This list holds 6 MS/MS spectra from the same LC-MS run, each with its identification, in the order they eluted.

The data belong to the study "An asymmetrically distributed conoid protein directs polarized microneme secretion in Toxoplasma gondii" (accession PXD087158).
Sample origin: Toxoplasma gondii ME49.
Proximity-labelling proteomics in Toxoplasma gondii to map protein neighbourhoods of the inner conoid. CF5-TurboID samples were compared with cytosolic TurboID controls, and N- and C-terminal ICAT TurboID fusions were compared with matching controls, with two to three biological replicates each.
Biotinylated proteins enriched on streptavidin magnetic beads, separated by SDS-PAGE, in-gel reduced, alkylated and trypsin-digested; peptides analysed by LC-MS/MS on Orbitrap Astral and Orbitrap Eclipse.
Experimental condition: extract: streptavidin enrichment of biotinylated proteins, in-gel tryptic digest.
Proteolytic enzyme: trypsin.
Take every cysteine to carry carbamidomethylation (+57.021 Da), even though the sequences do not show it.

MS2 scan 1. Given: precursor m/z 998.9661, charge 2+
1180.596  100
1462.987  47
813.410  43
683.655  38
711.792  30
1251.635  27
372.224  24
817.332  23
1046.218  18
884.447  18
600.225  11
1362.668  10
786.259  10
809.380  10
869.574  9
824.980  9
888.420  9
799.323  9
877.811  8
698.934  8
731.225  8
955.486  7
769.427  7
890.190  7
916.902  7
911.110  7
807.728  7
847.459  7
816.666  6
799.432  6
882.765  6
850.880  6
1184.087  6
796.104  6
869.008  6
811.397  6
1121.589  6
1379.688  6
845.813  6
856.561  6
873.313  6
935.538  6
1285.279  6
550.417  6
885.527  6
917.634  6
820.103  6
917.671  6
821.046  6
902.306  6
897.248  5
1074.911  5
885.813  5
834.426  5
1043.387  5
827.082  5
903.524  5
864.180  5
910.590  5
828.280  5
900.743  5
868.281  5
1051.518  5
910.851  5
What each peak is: 372.224 [y(3)], 600.225 [b(7)-H2O], 799.323 [b(9)-H2O], 813.410 [y(7)], 817.332 [b(9)], 884.447 [y(8)], 955.486 [y(9)], 1180.596 [y(11)], 1251.635 [y(12)], 1362.668 [y(13)-NH3], 1379.688 [y(13)]
Candidates, best first:
1. GSGETGEQAPQAAPQSEPQK (confidence 90%)

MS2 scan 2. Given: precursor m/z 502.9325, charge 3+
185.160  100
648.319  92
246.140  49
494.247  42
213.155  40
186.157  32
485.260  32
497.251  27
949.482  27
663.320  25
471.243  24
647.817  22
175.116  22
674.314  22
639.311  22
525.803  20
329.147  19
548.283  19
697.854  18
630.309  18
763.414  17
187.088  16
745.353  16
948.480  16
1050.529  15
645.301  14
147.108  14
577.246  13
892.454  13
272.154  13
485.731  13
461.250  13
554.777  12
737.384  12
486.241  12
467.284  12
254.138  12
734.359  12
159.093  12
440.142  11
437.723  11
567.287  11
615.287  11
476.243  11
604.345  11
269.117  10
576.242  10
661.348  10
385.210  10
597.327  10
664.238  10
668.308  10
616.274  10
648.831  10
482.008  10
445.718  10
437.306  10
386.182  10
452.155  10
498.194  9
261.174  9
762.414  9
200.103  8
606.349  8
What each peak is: 437.723 [y(7)-NH3^2+], 497.251 [precursor-NH3^3+], 548.283 [y(4)], 567.287 [y(10)-NH3^2+], 639.311 [y(12)-NH3^2+], 647.817 [y(12)^2+], 762.414 [y(6)], 948.480 [y(8)]
Candidates, best first:
1. LVSGTTGETLYTHK (confidence 90%)

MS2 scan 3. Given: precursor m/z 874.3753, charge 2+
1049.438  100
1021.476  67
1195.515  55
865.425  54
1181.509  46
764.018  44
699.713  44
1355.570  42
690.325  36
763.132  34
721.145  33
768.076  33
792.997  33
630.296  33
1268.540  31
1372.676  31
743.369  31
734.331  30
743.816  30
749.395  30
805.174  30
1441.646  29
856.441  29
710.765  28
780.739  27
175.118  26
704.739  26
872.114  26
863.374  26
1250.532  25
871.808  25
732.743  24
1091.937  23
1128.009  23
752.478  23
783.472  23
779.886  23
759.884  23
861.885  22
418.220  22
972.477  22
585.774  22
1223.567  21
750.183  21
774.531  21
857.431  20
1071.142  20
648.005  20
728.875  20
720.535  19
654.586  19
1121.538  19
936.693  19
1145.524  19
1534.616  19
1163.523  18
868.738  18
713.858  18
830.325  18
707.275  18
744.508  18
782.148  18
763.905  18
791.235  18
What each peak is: 175.118 [y(1)], 690.325 [y(6)], 1021.476 [y(9)], 1181.509 [y(10)], 1250.532 [y(11)-H2O], 1268.540 [y(11)], 1355.570 [y(12)]
Candidates, best first:
1. ASFSSSCFPSPMASER (confidence 90%)

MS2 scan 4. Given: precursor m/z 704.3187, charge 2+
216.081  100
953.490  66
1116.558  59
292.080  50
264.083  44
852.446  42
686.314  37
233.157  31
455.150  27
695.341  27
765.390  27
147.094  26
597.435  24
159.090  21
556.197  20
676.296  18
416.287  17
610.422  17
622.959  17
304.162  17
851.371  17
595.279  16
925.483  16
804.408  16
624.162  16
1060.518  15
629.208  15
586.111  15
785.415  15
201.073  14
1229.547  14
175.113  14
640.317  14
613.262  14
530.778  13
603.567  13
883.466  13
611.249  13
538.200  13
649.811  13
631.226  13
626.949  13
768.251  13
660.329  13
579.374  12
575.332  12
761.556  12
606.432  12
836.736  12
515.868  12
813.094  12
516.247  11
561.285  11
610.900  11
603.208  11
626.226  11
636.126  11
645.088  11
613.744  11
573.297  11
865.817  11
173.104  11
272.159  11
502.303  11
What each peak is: 264.083 [a(2)], 292.080 [b(2)], 416.287 [y(4)], 455.150 [b(3)], 556.197 [b(4)], 852.446 [y(8)], 953.490 [y(9)], 1116.558 [y(10)]
Candidates, best first:
1. CMYTSSFDGLVK (confidence 90%)

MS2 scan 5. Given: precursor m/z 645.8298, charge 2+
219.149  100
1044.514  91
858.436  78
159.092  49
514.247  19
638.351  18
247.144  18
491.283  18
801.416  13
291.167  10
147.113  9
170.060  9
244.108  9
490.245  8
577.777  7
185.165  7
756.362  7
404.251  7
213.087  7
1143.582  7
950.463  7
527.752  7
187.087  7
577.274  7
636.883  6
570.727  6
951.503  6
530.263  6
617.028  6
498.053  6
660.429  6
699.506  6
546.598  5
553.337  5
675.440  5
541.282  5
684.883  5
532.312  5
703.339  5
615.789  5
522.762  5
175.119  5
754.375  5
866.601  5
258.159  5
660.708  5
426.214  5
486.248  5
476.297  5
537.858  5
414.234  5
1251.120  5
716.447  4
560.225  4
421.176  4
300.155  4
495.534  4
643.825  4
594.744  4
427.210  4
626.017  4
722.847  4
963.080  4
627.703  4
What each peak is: 147.113 [y(1)], 159.092 [imm W], 219.149 [a(2)], 244.108 [int WG], 247.144 [b(2)], 291.167 [y(3)], 404.251 [y(4)], 490.245 [b(4)], 491.283 [y(5)], 514.247 [y(9)-NH3^2+], 522.762 [y(9)^2+], 638.351 [y(6)], 801.416 [y(7)], 858.436 [y(8)], 1044.514 [y(9)], 1143.582 [y(10)]
Candidates, best first:
1. FVWGYFSIGSK (confidence 99%)

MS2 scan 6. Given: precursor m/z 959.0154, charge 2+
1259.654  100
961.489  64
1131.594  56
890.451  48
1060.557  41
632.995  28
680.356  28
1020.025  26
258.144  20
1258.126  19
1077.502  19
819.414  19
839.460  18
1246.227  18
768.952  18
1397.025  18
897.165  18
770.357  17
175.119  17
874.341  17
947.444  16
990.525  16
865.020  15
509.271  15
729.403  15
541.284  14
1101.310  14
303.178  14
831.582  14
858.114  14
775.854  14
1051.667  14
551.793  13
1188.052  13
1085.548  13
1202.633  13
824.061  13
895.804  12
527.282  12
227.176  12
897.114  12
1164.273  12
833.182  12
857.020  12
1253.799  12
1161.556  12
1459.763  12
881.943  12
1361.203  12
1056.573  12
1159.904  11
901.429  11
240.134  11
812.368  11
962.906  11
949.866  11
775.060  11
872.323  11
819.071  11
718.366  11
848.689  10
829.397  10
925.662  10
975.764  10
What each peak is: 175.119 [y(1)], 240.134 [b(3)-H2O], 258.144 [b(3)], 303.178 [y(2)], 527.282 [b(6)-H2O], 718.366 [y(6)], 819.414 [y(7)], 839.460 [b(10)-H2O], 890.451 [y(8)], 961.489 [y(9)], 1060.557 [y(10)], 1131.594 [y(11)], 1202.633 [y(12)], 1259.654 [y(13)], 1459.763 [y(15)]
Candidates, best first:
1. ASVLSSLGAAVAATNAMVQR (confidence 99%)